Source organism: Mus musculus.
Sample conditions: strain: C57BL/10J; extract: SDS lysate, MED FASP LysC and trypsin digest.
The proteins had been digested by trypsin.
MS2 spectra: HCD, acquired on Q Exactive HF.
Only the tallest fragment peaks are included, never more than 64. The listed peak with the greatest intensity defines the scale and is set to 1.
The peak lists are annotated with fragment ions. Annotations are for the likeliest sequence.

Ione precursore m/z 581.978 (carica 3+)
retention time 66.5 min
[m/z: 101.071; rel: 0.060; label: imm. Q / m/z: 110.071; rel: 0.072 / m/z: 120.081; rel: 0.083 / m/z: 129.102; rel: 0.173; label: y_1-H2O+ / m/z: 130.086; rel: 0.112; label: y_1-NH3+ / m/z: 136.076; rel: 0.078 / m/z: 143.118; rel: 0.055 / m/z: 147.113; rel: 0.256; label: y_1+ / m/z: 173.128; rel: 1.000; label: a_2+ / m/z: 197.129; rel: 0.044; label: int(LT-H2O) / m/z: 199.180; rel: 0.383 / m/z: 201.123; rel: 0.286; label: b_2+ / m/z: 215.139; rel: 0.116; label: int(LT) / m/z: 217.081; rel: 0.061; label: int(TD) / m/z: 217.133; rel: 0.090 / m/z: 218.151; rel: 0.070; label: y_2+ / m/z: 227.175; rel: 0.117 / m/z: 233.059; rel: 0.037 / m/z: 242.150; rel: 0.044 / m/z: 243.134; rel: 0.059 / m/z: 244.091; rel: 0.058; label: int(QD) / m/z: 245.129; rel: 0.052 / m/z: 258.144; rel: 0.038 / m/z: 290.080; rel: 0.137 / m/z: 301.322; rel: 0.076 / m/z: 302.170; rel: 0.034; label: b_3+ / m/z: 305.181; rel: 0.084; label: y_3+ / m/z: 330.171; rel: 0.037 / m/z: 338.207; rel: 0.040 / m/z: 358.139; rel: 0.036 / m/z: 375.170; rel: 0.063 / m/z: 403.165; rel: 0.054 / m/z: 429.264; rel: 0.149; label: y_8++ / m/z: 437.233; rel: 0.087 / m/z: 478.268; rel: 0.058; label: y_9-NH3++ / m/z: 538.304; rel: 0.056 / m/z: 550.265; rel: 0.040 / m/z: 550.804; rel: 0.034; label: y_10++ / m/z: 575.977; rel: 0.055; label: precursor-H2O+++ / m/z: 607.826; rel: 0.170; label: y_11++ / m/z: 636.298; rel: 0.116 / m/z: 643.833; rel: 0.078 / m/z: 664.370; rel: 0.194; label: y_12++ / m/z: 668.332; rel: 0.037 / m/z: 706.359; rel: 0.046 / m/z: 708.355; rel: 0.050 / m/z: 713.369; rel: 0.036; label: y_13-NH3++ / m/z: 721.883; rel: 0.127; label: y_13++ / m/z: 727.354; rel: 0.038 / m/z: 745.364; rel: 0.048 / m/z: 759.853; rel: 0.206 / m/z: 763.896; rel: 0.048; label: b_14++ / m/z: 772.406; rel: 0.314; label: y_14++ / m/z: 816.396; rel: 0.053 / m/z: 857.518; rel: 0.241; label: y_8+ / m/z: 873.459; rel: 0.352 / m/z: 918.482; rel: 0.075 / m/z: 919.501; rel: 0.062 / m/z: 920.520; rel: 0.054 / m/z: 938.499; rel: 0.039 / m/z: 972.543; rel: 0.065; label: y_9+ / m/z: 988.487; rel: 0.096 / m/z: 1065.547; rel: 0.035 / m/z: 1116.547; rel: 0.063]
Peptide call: SLTDLNQDPSRVLSAK
Reliability: 0.99
Other possibilities: none
Modifications: none
Matched intensity: 55%
Backbone bonds with an ion: 10 of 15
From protein: Phospholipid phosphatase-related protein type 4 (Plppr4, Q7TME0)
Organism: Mus musculus
Observed mass: 1742.912 Da
Order taken from the database: S1-L2, P9-L13